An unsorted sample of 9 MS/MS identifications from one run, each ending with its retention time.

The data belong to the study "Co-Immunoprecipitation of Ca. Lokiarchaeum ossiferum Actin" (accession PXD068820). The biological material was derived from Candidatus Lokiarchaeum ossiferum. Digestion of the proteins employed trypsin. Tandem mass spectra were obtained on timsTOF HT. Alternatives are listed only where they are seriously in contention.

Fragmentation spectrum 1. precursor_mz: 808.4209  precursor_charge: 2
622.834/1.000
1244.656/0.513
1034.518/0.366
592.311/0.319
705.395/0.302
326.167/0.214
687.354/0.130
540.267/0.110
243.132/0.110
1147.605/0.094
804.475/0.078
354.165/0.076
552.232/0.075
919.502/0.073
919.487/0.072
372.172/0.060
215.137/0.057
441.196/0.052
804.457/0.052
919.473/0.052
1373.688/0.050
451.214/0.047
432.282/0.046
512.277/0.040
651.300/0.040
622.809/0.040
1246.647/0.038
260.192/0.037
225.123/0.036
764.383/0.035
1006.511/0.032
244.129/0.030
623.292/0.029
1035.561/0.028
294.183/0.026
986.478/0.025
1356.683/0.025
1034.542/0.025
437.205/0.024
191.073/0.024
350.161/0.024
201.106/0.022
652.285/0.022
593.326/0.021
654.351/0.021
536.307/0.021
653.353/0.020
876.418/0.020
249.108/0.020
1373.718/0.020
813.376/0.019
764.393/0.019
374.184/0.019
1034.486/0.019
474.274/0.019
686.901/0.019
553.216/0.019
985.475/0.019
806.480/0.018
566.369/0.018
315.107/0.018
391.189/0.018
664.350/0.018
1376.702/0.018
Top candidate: ELEPLDDVIC(+57.02)TAIK
How sure: high, 99%
Close rivals: -
Peak identities:
622.834/1.000 y11++
1244.656/0.513 y11+
1034.518/0.366 y9+
592.311/0.319 y5+
705.395/0.302 y6+
326.167/0.214 ?
687.354/0.130 y12++
540.267/0.110 internal-PLDDV
243.132/0.110 b2+
1147.605/0.094 y10+
804.475/0.078 ?
354.165/0.076 b3-H2O+
552.232/0.075 ?
919.502/0.073 ?
919.487/0.072 y8+
372.172/0.060 b3+
215.137/0.057 a2+
441.196/0.052 internal-PLDD
804.457/0.052 y7+
919.473/0.052 ?
1373.688/0.050 y12+
451.214/0.047 b4-H2O+
432.282/0.046 y4+
512.277/0.040 ?
651.300/0.040 ?
622.809/0.040 ?
1246.647/0.038 ?
260.192/0.037 y2+
225.123/0.036 b2-H2O+
764.383/0.035 ?
1006.511/0.032 b9-H2O+
244.129/0.030 ?
623.292/0.029 ?
1035.561/0.028 ?
294.183/0.026 ?
986.478/0.025 ?
1356.683/0.025 y12-NH3+
1034.542/0.025 ?
437.205/0.024 ?
191.073/0.024 ?
350.161/0.024 ?
201.106/0.022 ?
652.285/0.022 ?
593.326/0.021 ?
654.351/0.021 ?
536.307/0.021 ?
653.353/0.020 internal-PLDDVI
876.418/0.020 ?
249.108/0.020 ?
1373.718/0.020 ?
813.376/0.019 ?
764.393/0.019 ?
374.184/0.019 ?
1034.486/0.019 ?
474.274/0.019 ?
686.901/0.019 ?
553.216/0.019 ?
985.475/0.019 ?
806.480/0.018 ?
566.369/0.018 ?
315.107/0.018 ?
391.189/0.018 ?
664.350/0.018 ?
1376.702/0.018 ?
tR = 57.8 min

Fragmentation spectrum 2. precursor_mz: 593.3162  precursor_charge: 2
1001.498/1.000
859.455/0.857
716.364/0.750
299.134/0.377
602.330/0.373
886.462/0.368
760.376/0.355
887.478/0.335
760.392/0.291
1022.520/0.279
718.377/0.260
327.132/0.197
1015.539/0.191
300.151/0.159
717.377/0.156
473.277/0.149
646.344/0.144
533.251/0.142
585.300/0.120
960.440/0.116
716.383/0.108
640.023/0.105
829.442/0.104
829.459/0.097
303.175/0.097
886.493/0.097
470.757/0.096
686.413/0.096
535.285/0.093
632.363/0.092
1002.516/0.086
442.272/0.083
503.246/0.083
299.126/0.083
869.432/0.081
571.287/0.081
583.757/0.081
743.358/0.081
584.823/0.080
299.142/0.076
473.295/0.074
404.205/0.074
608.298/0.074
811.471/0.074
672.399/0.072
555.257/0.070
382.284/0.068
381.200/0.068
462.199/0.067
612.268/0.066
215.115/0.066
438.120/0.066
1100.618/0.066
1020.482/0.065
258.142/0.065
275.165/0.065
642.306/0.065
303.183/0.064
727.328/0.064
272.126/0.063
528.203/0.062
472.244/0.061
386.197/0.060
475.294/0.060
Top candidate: ALDGLNEGIQR
How sure: high, 99%
Close rivals: -
Peak identities:
1001.498/1.000 y9+
859.455/0.857 ?
716.364/0.750 y6+
299.134/0.377 ?
602.330/0.373 y5+
886.462/0.368 y8+
760.376/0.355 ?
887.478/0.335 ?
760.392/0.291 ?
1022.520/0.279 ?
718.377/0.260 ?
327.132/0.197 ?
1015.539/0.191 ?
300.151/0.159 b3+
717.377/0.156 ?
473.277/0.149 y4+
646.344/0.144 ?
533.251/0.142 ?
585.300/0.120 y5-NH3+
960.440/0.116 ?
716.383/0.108 ?
640.023/0.105 ?
829.442/0.104 ?
829.459/0.097 y7+
303.175/0.097 y2+
886.493/0.097 ?
470.757/0.096 ?
686.413/0.096 ?
535.285/0.093 ?
632.363/0.092 ?
1002.516/0.086 ?
442.272/0.083 ?
503.246/0.083 ?
299.126/0.083 ?
869.432/0.081 y8-NH3+
571.287/0.081 ?
583.757/0.081 ?
743.358/0.081 ?
584.823/0.080 ?
299.142/0.076 ?
473.295/0.074 ?
404.205/0.074 ?
608.298/0.074 ?
811.471/0.074 ?
672.399/0.072 ?
555.257/0.070 ?
382.284/0.068 ?
381.200/0.068 ?
462.199/0.067 ?
612.268/0.066 ?
215.115/0.066 ?
438.120/0.066 ?
1100.618/0.066 ?
1020.482/0.065 ?
258.142/0.065 ?
275.165/0.065 ?
642.306/0.065 ?
303.183/0.064 ?
727.328/0.064 ?
272.126/0.063 ?
528.203/0.062 ?
472.244/0.061 ?
386.197/0.060 ?
475.294/0.060 ?
tR = 32.2 min

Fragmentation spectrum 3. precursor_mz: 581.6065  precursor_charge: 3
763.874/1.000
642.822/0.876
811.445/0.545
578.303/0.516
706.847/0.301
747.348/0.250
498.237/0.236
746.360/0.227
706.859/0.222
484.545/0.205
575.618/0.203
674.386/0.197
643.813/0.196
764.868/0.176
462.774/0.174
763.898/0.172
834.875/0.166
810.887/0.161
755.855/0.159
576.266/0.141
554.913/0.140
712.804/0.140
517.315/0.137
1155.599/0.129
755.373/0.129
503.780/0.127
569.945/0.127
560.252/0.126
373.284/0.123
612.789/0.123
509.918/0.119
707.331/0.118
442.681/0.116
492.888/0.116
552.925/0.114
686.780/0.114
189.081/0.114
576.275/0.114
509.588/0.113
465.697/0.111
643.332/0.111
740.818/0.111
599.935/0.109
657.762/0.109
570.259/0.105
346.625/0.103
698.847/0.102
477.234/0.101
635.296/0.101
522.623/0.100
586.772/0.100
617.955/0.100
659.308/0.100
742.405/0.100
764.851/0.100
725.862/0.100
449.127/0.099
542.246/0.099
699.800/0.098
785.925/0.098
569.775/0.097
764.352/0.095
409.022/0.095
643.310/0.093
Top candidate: SENQEC(+57.02)AIHWDILK
How sure: high, 99%
Close rivals: -
Peak identities:
763.874/1.000 y12++
642.822/0.876 y10++
811.445/0.545 y6+
578.303/0.516 y9++
706.847/0.301 ?
747.348/0.250 ?
498.237/0.236 ?
746.360/0.227 ?
706.859/0.222 y11++
484.545/0.205 ?
575.618/0.203 ?
674.386/0.197 y5+
643.813/0.196 ?
764.868/0.176 ?
462.774/0.174 y7++
763.898/0.172 ?
834.875/0.166 ?
810.887/0.161 ?
755.855/0.159 ?
576.266/0.141 ?
554.913/0.140 ?
712.804/0.140 ?
517.315/0.137 ?
1155.599/0.129 y9+
755.373/0.129 ?
503.780/0.127 ?
569.945/0.127 ?
560.252/0.126 ?
373.284/0.123 y3+
612.789/0.123 ?
509.918/0.119 y12+++ M+1
707.331/0.118 ?
442.681/0.116 ?
492.888/0.116 ?
552.925/0.114 ?
686.780/0.114 ?
189.081/0.114 ?
576.275/0.114 ?
509.588/0.113 y12+++
465.697/0.111 ?
643.332/0.111 ?
740.818/0.111 ?
599.935/0.109 ?
657.762/0.109 ?
570.259/0.105 ?
346.625/0.103 ?
698.847/0.102 ?
477.234/0.101 ?
635.296/0.101 ?
522.623/0.100 ?
586.772/0.100 ?
617.955/0.100 ?
659.308/0.100 ?
742.405/0.100 ?
764.851/0.100 ?
725.862/0.100 ?
449.127/0.099 ?
542.246/0.099 ?
699.800/0.098 ?
785.925/0.098 ?
569.775/0.097 ?
764.352/0.095 ?
409.022/0.095 ?
643.310/0.093 ?
tR = 45.7 min

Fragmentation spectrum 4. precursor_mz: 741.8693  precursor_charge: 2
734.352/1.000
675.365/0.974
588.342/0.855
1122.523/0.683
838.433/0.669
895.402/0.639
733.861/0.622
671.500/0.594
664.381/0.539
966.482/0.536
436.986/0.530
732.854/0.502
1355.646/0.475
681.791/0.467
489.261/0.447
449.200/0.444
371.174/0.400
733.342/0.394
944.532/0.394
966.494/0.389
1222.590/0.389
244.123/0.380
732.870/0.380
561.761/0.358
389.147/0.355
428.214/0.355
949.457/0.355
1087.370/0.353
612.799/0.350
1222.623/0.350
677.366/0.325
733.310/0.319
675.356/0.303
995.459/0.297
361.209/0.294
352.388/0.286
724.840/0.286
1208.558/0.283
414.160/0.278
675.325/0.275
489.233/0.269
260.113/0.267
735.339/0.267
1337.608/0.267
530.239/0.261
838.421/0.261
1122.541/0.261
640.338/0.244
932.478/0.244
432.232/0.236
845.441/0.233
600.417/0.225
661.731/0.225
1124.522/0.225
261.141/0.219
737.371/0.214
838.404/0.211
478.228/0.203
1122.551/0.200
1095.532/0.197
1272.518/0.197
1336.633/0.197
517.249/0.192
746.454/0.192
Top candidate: KMQEQYSVQVDK
How sure: high, 99%
Close rivals: -
Peak identities:
734.352/1.000 ?
675.365/0.974 y6+
588.342/0.855 y5+
1122.523/0.683 b9+
838.433/0.669 y7+
895.402/0.639 b7+
733.861/0.622 ?
671.500/0.594 ?
664.381/0.539 ?
966.482/0.536 ?
436.986/0.530 ?
732.854/0.502 parent-H2O++
1355.646/0.475 ?
681.791/0.467 ?
489.261/0.447 y4+
449.200/0.444 ?
371.174/0.400 b3-NH3+
733.342/0.394 parent-NH3++
944.532/0.394 ?
966.494/0.389 y8+
1222.590/0.389 ?
244.123/0.380 ?
732.870/0.380 ?
561.761/0.358 b9++
389.147/0.355 internal-MQE
428.214/0.355 ?
949.457/0.355 y8-NH3+
1087.370/0.353 ?
612.799/0.350 ?
1222.623/0.350 ?
677.366/0.325 ?
733.310/0.319 ?
675.356/0.303 ?
995.459/0.297 ?
361.209/0.294 y3+
352.388/0.286 ?
724.840/0.286 ?
1208.558/0.283 ?
414.160/0.278 ?
675.325/0.275 ?
489.233/0.269 b8-NH3++
260.113/0.267 ?
735.339/0.267 ?
1337.608/0.267 y11-NH3+
530.239/0.261 ?
838.421/0.261 ?
1122.541/0.261 ?
640.338/0.244 ?
932.478/0.244 ?
432.232/0.236 ?
845.441/0.233 ?
600.417/0.225 ?
661.731/0.225 ?
1124.522/0.225 ?
261.141/0.219 ?
737.371/0.214 ?
838.404/0.211 ?
478.228/0.203 internal-QYSV
1122.551/0.200 ?
1095.532/0.197 y9+
1272.518/0.197 ?
1336.633/0.197 b11+
517.249/0.192 b4+
746.454/0.192 ?
tR = 24.2 min

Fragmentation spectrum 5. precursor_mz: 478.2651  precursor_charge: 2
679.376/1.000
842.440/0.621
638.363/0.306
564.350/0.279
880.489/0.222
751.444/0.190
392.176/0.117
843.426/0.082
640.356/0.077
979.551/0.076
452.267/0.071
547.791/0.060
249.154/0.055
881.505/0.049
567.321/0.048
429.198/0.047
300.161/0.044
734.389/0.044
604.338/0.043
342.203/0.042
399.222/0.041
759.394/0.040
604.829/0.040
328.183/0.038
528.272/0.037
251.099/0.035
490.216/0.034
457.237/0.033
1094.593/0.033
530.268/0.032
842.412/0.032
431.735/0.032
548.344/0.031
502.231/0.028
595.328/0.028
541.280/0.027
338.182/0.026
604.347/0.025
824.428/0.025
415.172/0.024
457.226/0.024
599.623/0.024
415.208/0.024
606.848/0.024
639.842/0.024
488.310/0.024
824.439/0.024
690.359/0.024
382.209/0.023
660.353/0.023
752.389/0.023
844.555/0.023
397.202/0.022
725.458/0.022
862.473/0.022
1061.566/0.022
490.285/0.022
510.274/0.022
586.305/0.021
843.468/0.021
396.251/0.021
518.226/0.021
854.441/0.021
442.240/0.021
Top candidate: IYDLLYR
How sure: fairly high, 90%
Close rivals: -
Peak identities:
679.376/1.000 y5+
842.440/0.621 y6+
638.363/0.306 ?
564.350/0.279 y4+
880.489/0.222 ?
751.444/0.190 ?
392.176/0.117 b3+
843.426/0.082 ?
640.356/0.077 ?
979.551/0.076 ?
452.267/0.071 ?
547.791/0.060 ?
249.154/0.055 ?
881.505/0.049 ?
567.321/0.048 ?
429.198/0.047 ?
300.161/0.044 ?
734.389/0.044 ?
604.338/0.043 ?
342.203/0.042 internal-DLL
399.222/0.041 ?
759.394/0.040 ?
604.829/0.040 ?
328.183/0.038 ?
528.272/0.037 ?
251.099/0.035 ?
490.216/0.034 ?
457.237/0.033 ?
1094.593/0.033 ?
530.268/0.032 ?
842.412/0.032 ?
431.735/0.032 ?
548.344/0.031 ?
502.231/0.028 ?
595.328/0.028 ?
541.280/0.027 ?
338.182/0.026 y2+
604.347/0.025 ?
824.428/0.025 y6-H2O+
415.172/0.024 ?
457.226/0.024 ?
599.623/0.024 ?
415.208/0.024 ?
606.848/0.024 ?
639.842/0.024 ?
488.310/0.024 ?
824.439/0.024 ?
690.359/0.024 ?
382.209/0.023 ?
660.353/0.023 ?
752.389/0.023 ?
844.555/0.023 ?
397.202/0.022 ?
725.458/0.022 ?
862.473/0.022 ?
1061.566/0.022 ?
490.285/0.022 ?
510.274/0.022 ?
586.305/0.021 ?
843.468/0.021 ?
396.251/0.021 ?
518.226/0.021 ?
854.441/0.021 ?
442.240/0.021 ?
tR = 42.8 min

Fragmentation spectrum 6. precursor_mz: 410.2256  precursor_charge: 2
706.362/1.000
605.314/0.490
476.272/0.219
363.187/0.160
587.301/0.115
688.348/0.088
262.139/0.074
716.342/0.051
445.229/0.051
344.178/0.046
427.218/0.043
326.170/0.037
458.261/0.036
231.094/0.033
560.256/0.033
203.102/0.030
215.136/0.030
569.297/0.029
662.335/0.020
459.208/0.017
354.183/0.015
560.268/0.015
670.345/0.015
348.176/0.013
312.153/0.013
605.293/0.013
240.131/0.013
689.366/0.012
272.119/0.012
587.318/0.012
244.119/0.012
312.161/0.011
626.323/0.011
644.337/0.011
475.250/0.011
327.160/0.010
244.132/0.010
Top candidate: ITELTDK
How sure: high, 99%
Close rivals: -
Peak identities:
706.362/1.000 y6+
605.314/0.490 y5+
476.272/0.219 y4+
363.187/0.160 y3+
587.301/0.115 y5-H2O+
688.348/0.088 y6-H2O+
262.139/0.074 y2+
716.342/0.051 ?
445.229/0.051 internal-TELT
344.178/0.046 b3+
427.218/0.043 ?
326.170/0.037 b3-H2O+
458.261/0.036 y4-H2O+
231.094/0.033 ?
560.256/0.033 ?
203.102/0.030 ?
215.136/0.030 b2+
569.297/0.029 ?
662.335/0.020 ?
459.208/0.017 internal-ELTD
354.183/0.015 ?
560.268/0.015 ?
670.345/0.015 ?
348.176/0.013 ?
312.153/0.013 ?
605.293/0.013 ?
240.131/0.013 ?
689.366/0.012 ?
272.119/0.012 ?
587.318/0.012 ?
244.119/0.012 ?
312.161/0.011 ?
626.323/0.011 ?
644.337/0.011 ?
475.250/0.011 ?
327.160/0.010 ?
244.132/0.010 y2-H2O+
tR = 20.4 min

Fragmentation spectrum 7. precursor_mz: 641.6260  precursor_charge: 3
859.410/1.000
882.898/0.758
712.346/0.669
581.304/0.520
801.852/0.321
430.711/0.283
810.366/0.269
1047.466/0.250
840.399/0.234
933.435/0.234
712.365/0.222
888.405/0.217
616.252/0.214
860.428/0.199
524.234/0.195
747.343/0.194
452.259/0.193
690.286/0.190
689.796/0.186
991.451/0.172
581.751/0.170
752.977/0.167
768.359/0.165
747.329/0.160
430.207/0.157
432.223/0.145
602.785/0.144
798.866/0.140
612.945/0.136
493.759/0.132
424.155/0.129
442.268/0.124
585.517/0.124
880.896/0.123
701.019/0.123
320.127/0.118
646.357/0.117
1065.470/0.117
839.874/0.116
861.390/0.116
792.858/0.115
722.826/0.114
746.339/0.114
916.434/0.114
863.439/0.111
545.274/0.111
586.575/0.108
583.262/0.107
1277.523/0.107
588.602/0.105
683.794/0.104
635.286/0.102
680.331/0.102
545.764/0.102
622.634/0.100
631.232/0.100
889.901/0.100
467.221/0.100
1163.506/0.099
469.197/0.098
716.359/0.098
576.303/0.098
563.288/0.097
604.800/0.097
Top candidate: FGVQLTDDGMFMEAHPK
How sure: high, 99%
Close rivals: -
Peak identities:
859.410/1.000 y7+
882.898/0.758 ?
712.346/0.669 y6+
581.304/0.520 y5+
801.852/0.321 y14-NH3++
430.711/0.283 ?
810.366/0.269 y14++
1047.466/0.250 y9+
840.399/0.234 ?
933.435/0.234 b9+
712.365/0.222 ?
888.405/0.217 y16++
616.252/0.214 ?
860.428/0.199 ?
524.234/0.195 y9++
747.343/0.194 ?
452.259/0.193 y4+
690.286/0.190 ?
689.796/0.186 y12++
991.451/0.172 ?
581.751/0.170 y10++
752.977/0.167 ?
768.359/0.165 ?
747.329/0.160 ?
430.207/0.157 y7++
432.223/0.145 b4+
602.785/0.144 ?
798.866/0.140 ?
612.945/0.136 ?
493.759/0.132 ?
424.155/0.129 ?
442.268/0.124 internal-VQLT
585.517/0.124 ?
880.896/0.123 ?
701.019/0.123 ?
320.127/0.118 ?
646.357/0.117 b6+
1065.470/0.117 ?
839.874/0.116 ?
861.390/0.116 ?
792.858/0.115 ?
722.826/0.114 ?
746.339/0.114 y13++
916.434/0.114 ?
863.439/0.111 ?
545.274/0.111 ?
586.575/0.108 ?
583.262/0.107 ?
1277.523/0.107 y11+
588.602/0.105 ?
683.794/0.104 ?
635.286/0.102 ?
680.331/0.102 ?
545.764/0.102 ?
622.634/0.100 ?
631.232/0.100 ?
889.901/0.100 ?
467.221/0.100 ?
1163.506/0.099 ?
469.197/0.098 ?
716.359/0.098 ?
576.303/0.098 ?
563.288/0.097 y5-H2O+
604.800/0.097 ?
tR = 49.1 min

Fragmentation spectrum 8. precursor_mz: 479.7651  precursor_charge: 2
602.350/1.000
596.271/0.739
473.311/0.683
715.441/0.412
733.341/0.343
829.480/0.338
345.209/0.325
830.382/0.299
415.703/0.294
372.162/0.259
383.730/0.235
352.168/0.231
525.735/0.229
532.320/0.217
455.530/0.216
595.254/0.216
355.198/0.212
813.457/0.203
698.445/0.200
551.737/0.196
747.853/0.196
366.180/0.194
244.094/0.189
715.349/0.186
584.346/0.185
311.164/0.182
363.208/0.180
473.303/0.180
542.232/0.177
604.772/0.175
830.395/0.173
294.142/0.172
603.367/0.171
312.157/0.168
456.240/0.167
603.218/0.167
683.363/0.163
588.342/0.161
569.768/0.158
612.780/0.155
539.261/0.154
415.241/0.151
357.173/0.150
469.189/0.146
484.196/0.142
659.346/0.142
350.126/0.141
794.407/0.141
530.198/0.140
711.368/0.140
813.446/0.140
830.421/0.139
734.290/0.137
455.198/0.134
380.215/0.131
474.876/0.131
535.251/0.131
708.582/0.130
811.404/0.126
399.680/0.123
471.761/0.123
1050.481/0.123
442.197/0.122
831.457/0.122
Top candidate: (+42.01)-SNLEKPTK
How sure: high, 99%
Close rivals: -
Peak identities:
602.350/1.000 y5+
596.271/0.739 ?
473.311/0.683 y4+
715.441/0.412 y6+
733.341/0.343 ?
829.480/0.338 y7+
345.209/0.325 y3+
830.382/0.299 ?
415.703/0.294 ?
372.162/0.259 ?
383.730/0.235 ?
352.168/0.231 ?
525.735/0.229 ?
532.320/0.217 ?
455.530/0.216 ?
595.254/0.216 ?
355.198/0.212 internal-EKP
813.457/0.203 ?
698.445/0.200 ?
551.737/0.196 ?
747.853/0.196 ?
366.180/0.194 ?
244.094/0.189 b2+
715.349/0.186 ?
584.346/0.185 y5-H2O+
311.164/0.182 ?
363.208/0.180 ?
473.303/0.180 ?
542.232/0.177 ?
604.772/0.175 ?
830.395/0.173 ?
294.142/0.172 ?
603.367/0.171 ?
312.157/0.168 ?
456.240/0.167 ?
603.218/0.167 ?
683.363/0.163 ?
588.342/0.161 ?
569.768/0.158 ?
612.780/0.155 ?
539.261/0.154 ?
415.241/0.151 y7++
357.173/0.150 b3+
469.189/0.146 b4-NH3+
484.196/0.142 ?
659.346/0.142 ?
350.126/0.141 ?
794.407/0.141 b7-H2O+
530.198/0.140 ?
711.368/0.140 b6+
813.446/0.140 ?
830.421/0.139 ?
734.290/0.137 ?
455.198/0.134 ?
380.215/0.131 ?
474.876/0.131 ?
535.251/0.131 ?
708.582/0.130 ?
811.404/0.126 ?
399.680/0.123 ?
471.761/0.123 ?
1050.481/0.123 ?
442.197/0.122 ?
831.457/0.122 ?
Likely also present: QSSSYGPHGYGSGR, 3+, precursor 480.55. Ions: y5+ 539.261, y7+ 733.341, y8+ 830.395, y10+ 1050.481
tR = 17.7 min

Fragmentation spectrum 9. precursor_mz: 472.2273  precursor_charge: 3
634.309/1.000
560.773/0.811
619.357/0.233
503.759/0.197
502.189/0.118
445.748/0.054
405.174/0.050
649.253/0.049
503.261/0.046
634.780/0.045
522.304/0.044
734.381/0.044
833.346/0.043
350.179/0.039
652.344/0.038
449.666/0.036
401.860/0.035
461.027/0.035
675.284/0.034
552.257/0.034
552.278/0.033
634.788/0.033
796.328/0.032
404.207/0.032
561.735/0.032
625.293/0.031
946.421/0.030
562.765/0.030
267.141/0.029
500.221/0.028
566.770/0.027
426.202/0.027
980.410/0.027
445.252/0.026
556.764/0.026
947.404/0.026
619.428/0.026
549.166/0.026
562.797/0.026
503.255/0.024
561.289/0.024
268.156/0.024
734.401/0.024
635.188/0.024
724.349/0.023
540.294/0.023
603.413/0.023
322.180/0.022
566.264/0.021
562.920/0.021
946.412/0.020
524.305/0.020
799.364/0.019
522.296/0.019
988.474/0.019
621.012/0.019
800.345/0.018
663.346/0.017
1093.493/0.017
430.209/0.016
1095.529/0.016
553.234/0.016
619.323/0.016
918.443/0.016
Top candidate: FFDDRDPSLFR
How sure: high, 99%
Close rivals: -
Peak identities:
634.309/1.000 y10++
560.773/0.811 y9++
619.357/0.233 y5+
503.759/0.197 ?
502.189/0.118 internal-DDRD
445.748/0.054 y7++
405.174/0.050 ?
649.253/0.049 ?
503.261/0.046 y8++
634.780/0.045 ?
522.304/0.044 y4+
734.381/0.044 y6+
833.346/0.043 ?
350.179/0.039 ?
652.344/0.038 ?
449.666/0.036 ?
401.860/0.035 ?
461.027/0.035 ?
675.284/0.034 ?
552.257/0.034 y9-NH3++
552.278/0.033 ?
634.788/0.033 ?
796.328/0.032 b6+
404.207/0.032 ?
561.735/0.032 ?
625.293/0.031 ?
946.421/0.030 ?
562.765/0.030 ?
267.141/0.029 ?
500.221/0.028 ?
566.770/0.027 ?
426.202/0.027 ?
980.410/0.027 b8+
445.252/0.026 ?
556.764/0.026 ?
947.404/0.026 ?
619.428/0.026 ?
549.166/0.026 ?
562.797/0.026 ?
503.255/0.024 ?
561.289/0.024 ?
268.156/0.024 ?
734.401/0.024 ?
635.188/0.024 ?
724.349/0.023 ?
540.294/0.023 ?
603.413/0.023 ?
322.180/0.022 ?
566.264/0.021 ?
562.920/0.021 ?
946.412/0.020 ?
524.305/0.020 ?
799.364/0.019 ?
522.296/0.019 ?
988.474/0.019 y8-NH3+
621.012/0.019 ?
800.345/0.018 ?
663.346/0.017 ?
1093.493/0.017 b9+
430.209/0.016 ?
1095.529/0.016 ?
553.234/0.016 ?
619.323/0.016 ?
918.443/0.016 ?
tR = 43.6 min